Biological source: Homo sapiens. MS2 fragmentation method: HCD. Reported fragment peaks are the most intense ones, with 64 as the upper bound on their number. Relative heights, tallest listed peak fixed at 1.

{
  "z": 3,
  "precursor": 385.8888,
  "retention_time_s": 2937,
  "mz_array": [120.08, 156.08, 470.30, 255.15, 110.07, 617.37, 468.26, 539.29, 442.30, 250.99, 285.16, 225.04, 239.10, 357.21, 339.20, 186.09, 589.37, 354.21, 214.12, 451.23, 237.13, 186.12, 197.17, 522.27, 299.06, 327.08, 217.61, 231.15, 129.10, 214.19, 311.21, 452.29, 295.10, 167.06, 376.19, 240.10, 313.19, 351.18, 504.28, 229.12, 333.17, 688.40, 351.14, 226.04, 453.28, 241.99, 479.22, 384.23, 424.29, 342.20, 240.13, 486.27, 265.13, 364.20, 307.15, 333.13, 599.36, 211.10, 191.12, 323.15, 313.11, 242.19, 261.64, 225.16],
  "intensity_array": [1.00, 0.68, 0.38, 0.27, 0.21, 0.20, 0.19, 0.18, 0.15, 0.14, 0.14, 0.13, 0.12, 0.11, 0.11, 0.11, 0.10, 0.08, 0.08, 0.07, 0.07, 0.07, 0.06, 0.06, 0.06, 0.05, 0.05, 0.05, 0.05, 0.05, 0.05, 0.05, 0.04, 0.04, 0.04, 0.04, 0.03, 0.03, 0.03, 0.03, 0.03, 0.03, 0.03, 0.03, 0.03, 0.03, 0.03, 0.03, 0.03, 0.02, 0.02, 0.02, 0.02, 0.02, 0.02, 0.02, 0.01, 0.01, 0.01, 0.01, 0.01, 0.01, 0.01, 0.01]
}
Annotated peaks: y1 = 156.08, y2 = 255.15, y3 = 354.21, y4 = 468.26, y5 = 539.29, b2 = 242.19, b3 = 357.21, b4 = 470.30, b5 = 617.37, b6 = 688.40, y2-H2O = 237.13, y4-NH3 = 451.23, y5-NH3 = 522.27, y5-NH3++ = 261.64, b2-NH3 = 225.16, b3-H2O = 339.20, b4-H2O = 452.29, b4-NH3 = 453.28, b5-H2O = 599.36, a2 = 214.19, a4 = 442.30, a5 = 589.37, internal-AN = 186.09, internal-NV-CO = 186.12, internal-NV = 214.12, internal-LD = 229.12, internal-ANV = 285.16, internal-NVV = 313.19, internal-LDL = 342.20, internal-DLF = 376.19, internal-ANVV = 384.23, imm. H = 110.07, imm. F = 120.08
Rank 1: KLDLFANVVH, probability 99%
Mods: none; Formula: C54H86N14O14; Calculated mass: 1154.6448 Da; Explained intensity: 78%; Cleavages seen: 8 of 9; From protein: Isocitrate dehydrogenase [NAD] subunit beta, mitochondrial (IDH3B, O43837); Location: 135-144; Protein's organism: Homo sapiens; Measured neutral mass: 1154.645 Da; Stretches of unproven order: K1-L2